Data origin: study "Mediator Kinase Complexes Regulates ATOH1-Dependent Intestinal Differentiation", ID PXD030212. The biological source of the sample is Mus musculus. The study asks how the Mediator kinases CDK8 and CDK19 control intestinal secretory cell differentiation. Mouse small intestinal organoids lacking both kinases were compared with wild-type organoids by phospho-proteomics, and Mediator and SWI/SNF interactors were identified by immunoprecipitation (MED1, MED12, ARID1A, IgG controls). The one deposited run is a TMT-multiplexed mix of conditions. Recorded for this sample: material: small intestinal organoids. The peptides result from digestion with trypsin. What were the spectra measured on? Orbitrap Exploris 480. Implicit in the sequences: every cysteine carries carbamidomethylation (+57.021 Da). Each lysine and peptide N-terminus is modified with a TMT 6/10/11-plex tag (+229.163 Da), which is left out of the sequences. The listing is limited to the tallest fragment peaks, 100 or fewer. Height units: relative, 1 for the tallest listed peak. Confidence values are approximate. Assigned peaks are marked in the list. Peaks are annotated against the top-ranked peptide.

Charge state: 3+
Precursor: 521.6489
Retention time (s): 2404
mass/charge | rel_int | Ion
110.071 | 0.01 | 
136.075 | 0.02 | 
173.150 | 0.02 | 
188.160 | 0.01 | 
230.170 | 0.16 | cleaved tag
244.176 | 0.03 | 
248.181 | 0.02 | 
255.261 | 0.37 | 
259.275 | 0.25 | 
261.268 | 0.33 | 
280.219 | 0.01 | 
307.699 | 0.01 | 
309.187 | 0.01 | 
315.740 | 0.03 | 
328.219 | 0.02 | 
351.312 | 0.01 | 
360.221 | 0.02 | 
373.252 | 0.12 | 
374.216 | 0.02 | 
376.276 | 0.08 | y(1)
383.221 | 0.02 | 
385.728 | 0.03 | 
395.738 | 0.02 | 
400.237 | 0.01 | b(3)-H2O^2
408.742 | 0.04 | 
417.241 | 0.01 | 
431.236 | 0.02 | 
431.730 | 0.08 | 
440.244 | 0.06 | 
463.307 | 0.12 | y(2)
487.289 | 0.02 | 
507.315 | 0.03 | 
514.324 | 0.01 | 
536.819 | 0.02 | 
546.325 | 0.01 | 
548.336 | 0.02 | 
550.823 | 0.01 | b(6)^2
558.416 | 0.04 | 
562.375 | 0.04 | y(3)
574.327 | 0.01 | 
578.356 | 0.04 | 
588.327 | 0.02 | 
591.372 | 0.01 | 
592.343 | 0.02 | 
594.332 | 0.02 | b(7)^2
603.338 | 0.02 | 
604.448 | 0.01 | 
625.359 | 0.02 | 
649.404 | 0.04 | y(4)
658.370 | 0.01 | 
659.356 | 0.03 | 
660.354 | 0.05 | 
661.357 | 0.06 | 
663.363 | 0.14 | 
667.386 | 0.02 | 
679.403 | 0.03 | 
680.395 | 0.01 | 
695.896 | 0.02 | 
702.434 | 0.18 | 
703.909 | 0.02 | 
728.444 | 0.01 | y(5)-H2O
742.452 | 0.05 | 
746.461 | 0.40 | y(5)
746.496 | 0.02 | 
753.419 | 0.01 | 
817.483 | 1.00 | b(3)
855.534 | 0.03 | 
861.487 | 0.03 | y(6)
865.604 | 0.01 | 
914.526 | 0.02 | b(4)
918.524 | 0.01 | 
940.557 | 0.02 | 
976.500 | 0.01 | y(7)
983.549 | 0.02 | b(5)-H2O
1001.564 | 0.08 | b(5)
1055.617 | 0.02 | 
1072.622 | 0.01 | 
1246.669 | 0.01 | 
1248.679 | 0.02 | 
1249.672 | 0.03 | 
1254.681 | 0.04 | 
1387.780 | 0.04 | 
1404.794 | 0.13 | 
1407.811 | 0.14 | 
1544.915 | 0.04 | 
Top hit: KDDPSVSK
Est. probability: 99%
Formula: C60[13C]12H122N13[15N]3O21
Calculated monoisotopic mass: 1561.9284 Da
Cleavages seen: 7 of 7
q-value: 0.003
From protein: Immunoglobulin G-binding protein A (spa, P38507)
Protein positions: 304-311
Termini: one end was not made by the enzyme
Residues whose order the peaks leave open: none